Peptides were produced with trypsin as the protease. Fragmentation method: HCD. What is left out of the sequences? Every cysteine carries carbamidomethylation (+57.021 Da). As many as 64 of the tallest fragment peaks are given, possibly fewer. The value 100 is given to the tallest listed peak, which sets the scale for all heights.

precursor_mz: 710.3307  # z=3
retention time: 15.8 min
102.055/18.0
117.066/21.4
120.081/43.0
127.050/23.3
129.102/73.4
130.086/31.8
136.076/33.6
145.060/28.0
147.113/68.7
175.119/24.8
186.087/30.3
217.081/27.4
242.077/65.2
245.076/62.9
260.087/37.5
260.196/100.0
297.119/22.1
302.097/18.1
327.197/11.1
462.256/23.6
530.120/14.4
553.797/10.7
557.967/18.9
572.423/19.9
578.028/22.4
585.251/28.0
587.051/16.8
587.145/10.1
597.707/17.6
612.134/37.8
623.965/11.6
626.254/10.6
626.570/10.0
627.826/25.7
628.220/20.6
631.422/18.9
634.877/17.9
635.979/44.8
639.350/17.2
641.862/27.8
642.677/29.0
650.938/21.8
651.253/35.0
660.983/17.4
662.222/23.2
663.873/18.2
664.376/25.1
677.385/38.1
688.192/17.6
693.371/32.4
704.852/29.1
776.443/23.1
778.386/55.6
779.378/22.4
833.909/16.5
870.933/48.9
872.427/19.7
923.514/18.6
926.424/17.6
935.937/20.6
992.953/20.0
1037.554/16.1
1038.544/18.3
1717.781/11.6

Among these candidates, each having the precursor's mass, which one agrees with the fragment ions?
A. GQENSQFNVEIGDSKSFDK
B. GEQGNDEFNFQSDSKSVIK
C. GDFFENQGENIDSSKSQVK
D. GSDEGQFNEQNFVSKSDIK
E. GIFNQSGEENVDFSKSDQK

The peptide is GSDEGQFNEQNFVSKSDIK (D). Matched ions (b and y): 2 for A, 3 for B, 1 for C, 13 for D and 1 for E.

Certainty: 99%
Explained peaks:
102.055 imm E
117.066 a2
120.081 imm F
127.050 b2-H2O
129.102 y1-H2O
130.086 y1-NH3
145.060 b2
147.113 y1
186.087 int GQ
217.081 int DE-CO
242.077 b3-H2O
245.076 int DE
260.087 b3
260.196 y2
302.097 int DEG
462.256 y4
623.965 y16³⁺
677.385 y6
704.852 y12²⁺
776.443 y7
778.386 y13²⁺
833.909 y14-NH3²⁺
870.933 y15²⁺
923.514 y8
992.953 y17²⁺
1037.554 y9